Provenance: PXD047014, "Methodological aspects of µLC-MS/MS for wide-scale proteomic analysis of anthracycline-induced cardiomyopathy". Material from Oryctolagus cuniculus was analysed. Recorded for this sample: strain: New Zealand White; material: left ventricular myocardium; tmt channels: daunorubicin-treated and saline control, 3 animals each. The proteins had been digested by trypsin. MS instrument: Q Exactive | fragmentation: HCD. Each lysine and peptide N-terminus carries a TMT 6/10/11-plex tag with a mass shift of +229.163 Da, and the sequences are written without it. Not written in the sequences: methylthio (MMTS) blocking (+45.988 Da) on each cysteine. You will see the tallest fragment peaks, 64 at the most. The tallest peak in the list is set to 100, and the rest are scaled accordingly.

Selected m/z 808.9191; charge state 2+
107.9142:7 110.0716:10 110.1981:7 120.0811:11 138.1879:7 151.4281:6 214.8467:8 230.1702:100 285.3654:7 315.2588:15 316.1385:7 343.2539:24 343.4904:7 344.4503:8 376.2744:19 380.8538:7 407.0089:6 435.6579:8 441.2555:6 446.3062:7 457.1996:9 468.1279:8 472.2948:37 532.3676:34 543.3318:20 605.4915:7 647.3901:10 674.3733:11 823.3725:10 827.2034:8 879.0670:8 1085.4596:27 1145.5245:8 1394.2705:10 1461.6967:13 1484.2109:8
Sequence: LEAMCFDGVK
Estimated probability: 0.99
PTMs: only the fixed ones | Calculated monoisotopic mass: 1615.8178 Da | Mass error: +3.6 ppm | Intensity explained: 65% | Stretches of unproven order: G8-V9
Ions assigned:
- 120.0811: F immonium
- 230.1702: intact tag
- 315.2588: a1
- 343.2539: b1
- 376.2744: y1
- 472.2948: b2
- 532.3676: y3
- 543.3318: b3
- 647.3901: y4
- 674.3733: b4
- 823.3725: b5
- 1085.4596: b7
- 1145.5245: y8